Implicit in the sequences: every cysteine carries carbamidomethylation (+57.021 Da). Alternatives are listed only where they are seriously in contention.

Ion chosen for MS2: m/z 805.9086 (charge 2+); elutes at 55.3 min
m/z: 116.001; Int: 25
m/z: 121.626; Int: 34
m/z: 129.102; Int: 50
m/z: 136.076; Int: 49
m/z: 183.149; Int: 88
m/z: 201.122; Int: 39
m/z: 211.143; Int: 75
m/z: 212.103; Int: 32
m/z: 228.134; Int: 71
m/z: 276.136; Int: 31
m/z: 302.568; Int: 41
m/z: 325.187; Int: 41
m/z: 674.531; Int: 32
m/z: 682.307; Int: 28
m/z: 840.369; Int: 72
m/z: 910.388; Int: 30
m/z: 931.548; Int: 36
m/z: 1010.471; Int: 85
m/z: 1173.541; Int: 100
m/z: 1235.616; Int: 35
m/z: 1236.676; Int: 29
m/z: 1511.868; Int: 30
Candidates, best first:
  INPIYGISAEGYEGK	strong, 90%
Mods: none; Monoisotopic mass: 1609.7988 Da; Matched intensity: 69%; Backbone bonds with an ion: 6 of 14; Measured neutral mass: 1609.803 Da; Residues the ladder does not order: I1-N2, G6-I7, S8-A9, E10-K15
Assigned peaks:
- y6, 682.31
- y8 +SA, 840.37
- y10 +GI, 1010.47
- y11 +Y, 1173.54
- b2 +IN, 228.13
- b3 +P, 325.19
- y1-H2O, 129.10
- int. PI-CO, 183.15
- int. IS, 201.12
- int. PI, 211.14
- int. NP, 212.10
- imm Y, 136.08

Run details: Source species: Aspergillus brasiliensis CBS 101740. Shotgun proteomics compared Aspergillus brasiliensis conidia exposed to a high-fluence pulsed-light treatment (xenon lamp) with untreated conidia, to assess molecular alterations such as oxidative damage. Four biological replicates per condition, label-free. Recorded for this sample: strain: CBS 101740; material: conidia; treatment: untreated control; dose: 0 J/cm2. The peptides come from proteins digested with trypsin. Which instrument? Q Exactive HF.